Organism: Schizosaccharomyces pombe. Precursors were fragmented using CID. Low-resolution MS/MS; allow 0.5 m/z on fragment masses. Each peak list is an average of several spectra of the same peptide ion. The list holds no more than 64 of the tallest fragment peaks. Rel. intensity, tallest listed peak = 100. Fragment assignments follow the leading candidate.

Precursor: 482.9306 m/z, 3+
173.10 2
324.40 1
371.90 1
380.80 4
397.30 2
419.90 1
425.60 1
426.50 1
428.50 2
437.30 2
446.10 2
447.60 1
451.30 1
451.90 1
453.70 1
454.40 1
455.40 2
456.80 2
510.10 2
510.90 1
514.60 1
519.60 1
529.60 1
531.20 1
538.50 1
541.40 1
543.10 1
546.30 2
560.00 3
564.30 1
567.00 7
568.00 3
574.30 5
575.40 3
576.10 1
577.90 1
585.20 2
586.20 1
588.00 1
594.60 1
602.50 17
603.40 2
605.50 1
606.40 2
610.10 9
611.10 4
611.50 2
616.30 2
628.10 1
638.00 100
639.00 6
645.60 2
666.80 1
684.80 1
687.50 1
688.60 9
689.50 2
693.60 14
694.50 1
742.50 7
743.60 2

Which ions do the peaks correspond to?
611.50 y5; 742.50 y6; 567.00 y9^2; 602.50 y10^2; 638.00 y11^2; 688.60 y12^2; 574.30 b6-H2O; 743.60 y6 isotope

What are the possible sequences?
- ATAANYIMTHLIK [almost certain]

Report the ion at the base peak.
The ion y11^2 gives the peak at m/z 638.00; it corresponds to the last 11 residues (AANYIMTHLIK), charge 2+.

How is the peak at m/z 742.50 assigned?
m/z 742.50 is identified as y6, representing the last 6 residues (MTHLIK), charge 1+.

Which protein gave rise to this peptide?
Putative alpha,alpha-trehalose-phosphate synthase [UDP-forming] 100 kDa subunit (SPAC22F8.05, Q9UUI7), residues 817 to 829.